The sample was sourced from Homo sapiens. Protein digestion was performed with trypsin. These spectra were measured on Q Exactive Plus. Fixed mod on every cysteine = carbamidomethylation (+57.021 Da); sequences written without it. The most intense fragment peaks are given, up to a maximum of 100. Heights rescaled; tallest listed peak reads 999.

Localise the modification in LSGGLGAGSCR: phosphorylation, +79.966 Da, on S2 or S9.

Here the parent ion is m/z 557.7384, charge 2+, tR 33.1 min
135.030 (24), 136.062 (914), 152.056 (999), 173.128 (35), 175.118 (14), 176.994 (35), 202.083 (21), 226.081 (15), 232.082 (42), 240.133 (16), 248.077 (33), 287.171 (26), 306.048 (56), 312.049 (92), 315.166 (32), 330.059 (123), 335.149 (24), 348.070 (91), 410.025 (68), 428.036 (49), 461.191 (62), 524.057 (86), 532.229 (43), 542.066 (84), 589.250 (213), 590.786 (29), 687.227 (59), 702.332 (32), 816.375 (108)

site: S9 | peptide: LSGGLGAGS[Phospho]CR. Putting the modification on S9 matches b4+ at 315.166 and y6+ at 687.227; putting it on S2 does not.

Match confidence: 99%
Peak annotations:
173.128,a2+
175.118,y1+
240.133,b3-H2O+
287.171,a4+
315.166,b4+
335.149,y2+
461.191,y4-H3PO4+
532.229,y5-H3PO4+
589.250,y6-H3PO4+
687.227,y6+
702.332,y7-H3PO4+
816.375,y9-H3PO4+